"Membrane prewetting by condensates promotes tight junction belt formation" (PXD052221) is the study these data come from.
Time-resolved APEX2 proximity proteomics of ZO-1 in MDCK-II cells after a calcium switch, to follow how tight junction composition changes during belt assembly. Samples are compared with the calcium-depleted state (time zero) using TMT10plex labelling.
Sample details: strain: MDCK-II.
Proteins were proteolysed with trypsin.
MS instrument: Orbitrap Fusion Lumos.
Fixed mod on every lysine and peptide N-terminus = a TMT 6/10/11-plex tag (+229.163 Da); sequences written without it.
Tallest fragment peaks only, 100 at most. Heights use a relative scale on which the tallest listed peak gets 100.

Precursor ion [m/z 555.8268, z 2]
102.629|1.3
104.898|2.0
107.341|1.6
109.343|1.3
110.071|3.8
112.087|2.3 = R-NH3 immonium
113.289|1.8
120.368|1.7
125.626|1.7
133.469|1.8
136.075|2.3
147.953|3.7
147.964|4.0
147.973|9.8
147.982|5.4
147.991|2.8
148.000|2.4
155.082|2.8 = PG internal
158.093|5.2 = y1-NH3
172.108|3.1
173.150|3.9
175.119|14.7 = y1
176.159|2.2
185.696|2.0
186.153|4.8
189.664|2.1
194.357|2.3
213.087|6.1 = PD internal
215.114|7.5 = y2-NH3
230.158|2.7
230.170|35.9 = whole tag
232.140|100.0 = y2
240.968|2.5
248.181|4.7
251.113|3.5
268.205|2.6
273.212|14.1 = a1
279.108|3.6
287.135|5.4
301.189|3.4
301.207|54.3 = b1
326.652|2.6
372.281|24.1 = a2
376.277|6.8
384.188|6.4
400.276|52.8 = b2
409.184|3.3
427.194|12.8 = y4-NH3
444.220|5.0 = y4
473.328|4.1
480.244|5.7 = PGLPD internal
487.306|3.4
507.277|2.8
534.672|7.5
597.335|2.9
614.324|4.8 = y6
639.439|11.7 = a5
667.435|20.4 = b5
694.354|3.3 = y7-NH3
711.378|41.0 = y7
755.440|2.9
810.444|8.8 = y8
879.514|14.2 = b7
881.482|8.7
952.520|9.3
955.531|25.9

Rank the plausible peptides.
AVPGLPDGR - 0.99

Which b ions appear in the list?
b1, b2, b5 and b7.

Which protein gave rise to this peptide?
Multifunctional protein CAD (CAD, A0A8C0MFG4), residues 1840 to 1848.

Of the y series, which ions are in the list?
y1, y2, y4, y6, y7 and y8.